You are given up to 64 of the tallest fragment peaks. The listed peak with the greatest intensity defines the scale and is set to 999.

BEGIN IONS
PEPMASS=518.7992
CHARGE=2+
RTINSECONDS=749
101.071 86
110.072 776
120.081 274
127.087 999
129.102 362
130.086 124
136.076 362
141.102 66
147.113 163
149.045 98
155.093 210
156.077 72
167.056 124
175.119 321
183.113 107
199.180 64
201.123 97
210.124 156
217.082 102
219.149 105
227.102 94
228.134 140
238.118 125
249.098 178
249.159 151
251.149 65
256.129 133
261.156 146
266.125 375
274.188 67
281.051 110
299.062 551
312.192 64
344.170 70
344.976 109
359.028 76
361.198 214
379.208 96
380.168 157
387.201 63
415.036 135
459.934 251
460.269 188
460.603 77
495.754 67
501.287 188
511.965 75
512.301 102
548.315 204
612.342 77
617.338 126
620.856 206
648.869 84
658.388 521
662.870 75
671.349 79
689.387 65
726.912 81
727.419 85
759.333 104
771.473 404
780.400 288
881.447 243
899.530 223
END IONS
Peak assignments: 175.119 is y(1) +R, 274.188 is y(2) +V, 658.388 is y(6), 771.473 is y(7) +L, 899.530 is y(8) +Q, 266.125 is b(2) +HQ, 379.208 is b(3) +L, 249.098 is b(2)-NH3, 361.198 is b(3)-H2O, 101.071 is immonium Q, 110.072 is immonium H
Ranked matches: {"HQLPVSTVR": 0.99}
PTMs: none
Chemical formula: C45H77N15O13
Matched intensity: 28%
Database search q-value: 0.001
Residues the ladder does not order: P4-T7

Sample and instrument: The biological material was derived from Arabidopsis thaliana. Proteins were digested with trypsin. MS/MS on LTQ, fragmentation by HCD.